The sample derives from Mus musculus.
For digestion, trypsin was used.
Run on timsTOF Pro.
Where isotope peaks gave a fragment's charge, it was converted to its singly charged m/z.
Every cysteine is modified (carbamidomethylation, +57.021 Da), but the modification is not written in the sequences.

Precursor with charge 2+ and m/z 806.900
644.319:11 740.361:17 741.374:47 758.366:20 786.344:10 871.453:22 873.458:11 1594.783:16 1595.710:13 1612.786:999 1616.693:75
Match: K(hib)DSQICELKYDK, very weak, 15% or KDSQICELK(hib)YDK, very weak, 10% or KDSQICELKYDK(hib), very weak, 5%
Positional isomers that this scan does not fully resolve.
Fragment ions, taking the likeliest candidate:
1612.79,p